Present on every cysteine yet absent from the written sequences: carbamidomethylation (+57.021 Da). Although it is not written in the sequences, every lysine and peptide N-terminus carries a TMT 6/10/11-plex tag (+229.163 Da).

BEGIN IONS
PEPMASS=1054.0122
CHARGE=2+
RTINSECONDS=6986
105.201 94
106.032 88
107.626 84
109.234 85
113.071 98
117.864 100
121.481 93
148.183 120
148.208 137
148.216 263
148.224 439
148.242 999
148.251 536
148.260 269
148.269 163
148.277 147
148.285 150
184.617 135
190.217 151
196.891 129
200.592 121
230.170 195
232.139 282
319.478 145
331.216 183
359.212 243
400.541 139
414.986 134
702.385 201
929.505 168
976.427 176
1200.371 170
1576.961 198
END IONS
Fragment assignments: 232.14: y2 | 976.43: y9 | 359.21: b1 | 702.39: b4 | 929.51: b6 | 331.22: a1 | 230.17: tag ion
Peptide call: EITENLMATGDLDQDGR
Chance of being right: 90%
Chemical formula: C83[13C]4H144N23[15N]O34S
Error: -0.2 ppm
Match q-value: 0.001
Neutral mass: 2106.010 Da
Residues whose order the peaks leave open: I2-E4, N5-L6, M7-A8, T9-D15, G16-R17

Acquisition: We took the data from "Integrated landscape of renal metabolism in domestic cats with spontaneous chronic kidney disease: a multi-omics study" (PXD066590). The sample comes from Felis catus. The sample: material: kidney cortex. Proteins were proteolysed with trypsin. Recorded on Orbitrap Fusion Lumos.